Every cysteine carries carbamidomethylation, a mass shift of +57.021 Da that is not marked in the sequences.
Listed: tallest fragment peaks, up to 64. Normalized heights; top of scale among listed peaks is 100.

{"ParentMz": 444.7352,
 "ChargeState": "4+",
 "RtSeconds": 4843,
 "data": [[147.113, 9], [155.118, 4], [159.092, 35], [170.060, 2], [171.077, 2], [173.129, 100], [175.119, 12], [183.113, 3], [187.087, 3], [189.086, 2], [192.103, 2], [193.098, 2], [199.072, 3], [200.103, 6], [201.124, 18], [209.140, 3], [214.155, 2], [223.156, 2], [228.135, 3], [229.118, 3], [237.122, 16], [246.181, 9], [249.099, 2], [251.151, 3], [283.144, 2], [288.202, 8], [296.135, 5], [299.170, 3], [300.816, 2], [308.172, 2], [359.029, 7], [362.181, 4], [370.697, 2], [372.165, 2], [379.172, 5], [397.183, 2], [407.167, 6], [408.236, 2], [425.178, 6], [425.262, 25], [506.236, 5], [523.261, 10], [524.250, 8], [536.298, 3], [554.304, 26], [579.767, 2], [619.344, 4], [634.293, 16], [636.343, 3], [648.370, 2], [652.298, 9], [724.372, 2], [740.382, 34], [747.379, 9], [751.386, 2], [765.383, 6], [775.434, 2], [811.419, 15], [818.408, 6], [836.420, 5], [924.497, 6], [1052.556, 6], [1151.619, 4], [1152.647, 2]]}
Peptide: TVESAHVQLAWEHIR (99%)
Modifications: none | Molecular formula: C79H122N24O23 | Theoretical neutral mass: 1774.9115 Da | Precursor mass error: +0.1 ppm | Intensity explained: 64% | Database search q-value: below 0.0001 | Order not shown by the fragments: T1-V2, E3-H6
Ions assigned:
ion	m/z
W immonium	159.09
a2+	173.13
y1+	175.12
b2-H2O+	183.11
b2+	201.12
internal HI-CO	223.16
internal VQ	228.14
internal VE	229.12
internal HI	251.15
y2+	288.20
internal SAH	296.14
internal AHV	308.17
y5-NH3++	362.18
y5++	370.70
y3-NH3+	408.24
internal ESAH	425.18
y3+	425.26
y4-H2O+	536.30
y4+	554.30
y10-NH3++	636.34
b7+	724.37
y5+	740.38
y6+	811.42
y7+	924.50
y8+	1052.56
y9+	1151.62

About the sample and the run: The sample is from Rattus norvegicus. Sample conditions: strain: Sprague-Dawley; material: liver; treatment: disulfiram; dose: 100 mg/kg body weight; medium: standard diet; time: 12 weeks. The peptides come from proteins digested with trypsin. Recorded with HCD fragmentation (instrument: Q Exactive).